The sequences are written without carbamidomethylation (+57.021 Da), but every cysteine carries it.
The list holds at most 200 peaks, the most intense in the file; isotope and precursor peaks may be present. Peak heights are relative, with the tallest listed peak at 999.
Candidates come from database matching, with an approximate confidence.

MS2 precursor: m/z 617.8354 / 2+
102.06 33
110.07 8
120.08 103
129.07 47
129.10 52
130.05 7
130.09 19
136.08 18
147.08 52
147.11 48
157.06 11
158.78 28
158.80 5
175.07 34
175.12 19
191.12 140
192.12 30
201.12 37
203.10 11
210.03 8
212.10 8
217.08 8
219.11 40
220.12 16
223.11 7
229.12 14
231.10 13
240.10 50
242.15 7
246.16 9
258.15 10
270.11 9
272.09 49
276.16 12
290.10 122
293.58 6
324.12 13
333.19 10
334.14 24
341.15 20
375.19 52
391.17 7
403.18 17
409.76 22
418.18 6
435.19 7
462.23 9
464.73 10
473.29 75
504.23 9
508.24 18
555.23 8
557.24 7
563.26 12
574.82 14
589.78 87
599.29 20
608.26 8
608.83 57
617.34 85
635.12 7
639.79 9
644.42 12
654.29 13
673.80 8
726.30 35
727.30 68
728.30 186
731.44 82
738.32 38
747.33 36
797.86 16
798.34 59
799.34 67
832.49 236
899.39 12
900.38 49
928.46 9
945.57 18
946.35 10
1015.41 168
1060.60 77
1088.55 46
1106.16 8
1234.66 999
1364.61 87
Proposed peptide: SSDITSVRLEK - 0.99
PTMs: none | Theoretical neutral mass: 1233.6565 Da | Share of listed intensity explained: 51% | Backbone bonds with an ion: 7 of 10 | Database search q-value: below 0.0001 | Protein match: Acyl-CoA-binding domain-containing protein 5 (ACBD5, Q5T8D3) | Species: Homo sapiens | Order not fixed by the main ion series: V7-L9
Labelled peaks:
  147.11 y1 +K
  276.16 y2 +E
  644.42 y5 +VRL
  731.44 y6 +S
  832.49 y7 +T
  945.57 y8 +I
  473.29 y8^2
  1060.60 y9 +D
  175.07 b2 +SS
  290.10 b3 +D
  403.18 b4 +I
  504.23 b5 +T
  129.10 y1-H2O
  130.09 y1-NH3
  258.15 y2-H2O
  157.06 b2-H2O
  272.09 b3-H2O
  147.08 a2
  375.19 a4
  608.83 precursor-H2O^2
  1234.66 precursor
  102.06 immonium E

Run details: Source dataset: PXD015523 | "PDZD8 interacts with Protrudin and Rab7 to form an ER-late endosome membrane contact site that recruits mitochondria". Sample from Homo sapiens. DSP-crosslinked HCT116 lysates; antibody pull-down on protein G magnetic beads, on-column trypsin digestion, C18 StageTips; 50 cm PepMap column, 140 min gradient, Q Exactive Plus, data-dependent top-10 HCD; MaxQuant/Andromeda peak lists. Sample details: strain: HCT116; material: cells; treatment: DSP crosslinking; extract: immunoprecipitation, on-bead tryptic digest. The digestion used trypsin. Instrument for these spectra: Q Exactive Plus. Note that fragments of known charge are reported as if singly charged.